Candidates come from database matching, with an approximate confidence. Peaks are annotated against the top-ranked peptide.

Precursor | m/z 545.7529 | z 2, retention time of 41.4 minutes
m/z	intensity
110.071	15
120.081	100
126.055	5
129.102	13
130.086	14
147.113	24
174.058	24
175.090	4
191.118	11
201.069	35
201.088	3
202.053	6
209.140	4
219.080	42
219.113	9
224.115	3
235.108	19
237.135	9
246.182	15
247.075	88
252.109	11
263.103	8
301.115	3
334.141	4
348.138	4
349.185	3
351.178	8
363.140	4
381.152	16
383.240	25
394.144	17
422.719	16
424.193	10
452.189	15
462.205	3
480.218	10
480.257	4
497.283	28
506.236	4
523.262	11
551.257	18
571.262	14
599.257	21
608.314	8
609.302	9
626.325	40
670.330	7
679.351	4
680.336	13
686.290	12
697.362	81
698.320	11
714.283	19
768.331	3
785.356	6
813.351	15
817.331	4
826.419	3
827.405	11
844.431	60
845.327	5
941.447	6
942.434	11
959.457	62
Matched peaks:
- 147.113: y1
- 246.182: y2
- 383.240: y3
- 497.283: y4
- 626.325: y5
- 697.362: y6
- 349.185: y6^2+
- 844.431: y7
- 422.719: y7^2+
- 959.457: y8
- 247.075: b2
- 394.144: b3
- 845.327: b7
- 129.102: y1-H2O
- 130.086: y1-NH3
- 480.257: y4-NH3
- 608.314: y5-H2O
- 609.302: y5-NH3
- 679.351: y6-H2O
- 680.336: y6-NH3
- 826.419: y7-H2O
- 827.405: y7-NH3
- 941.447: y8-H2O
- 942.434: y8-NH3
- 219.080: a2
- 817.331: a7
- 191.118: internal FA-CO
- 201.088: internal AE
- 209.140: internal HV-CO
- 219.113: internal FA
- 224.115: internal NH-CO
- 235.108: internal DF-CO
- 237.135: internal HV
- 252.109: internal NH
- 263.103: internal DF
- 334.141: internal DFA
- 351.178: internal NHV
- 363.140: internal ENH-H2O
- 381.152: internal ENH
- 452.189: internal AENH
- 480.218: internal ENHV
- 110.071: H immonium
- 120.081: F immonium
Sequence: MDFAENHVK (0.99)
Elemental formula: C47H71N13O15S
Theoretical neutral mass: 1089.4913 Da
Precursor mass error: -0.1 ppm
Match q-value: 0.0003
Source protein: Chemotaxis protein (GQ588_03170, A0A857DFY5)
Species: Dehalobacter restrictus
Observed mass: 1089.491 Da

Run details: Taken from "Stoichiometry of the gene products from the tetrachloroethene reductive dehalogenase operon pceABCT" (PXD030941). Source organism: Dehalobacter restrictus. Proteolysis: trypsin. Spectra were acquired by HCD fragmentation; the instrument was Orbitrap Exploris 480.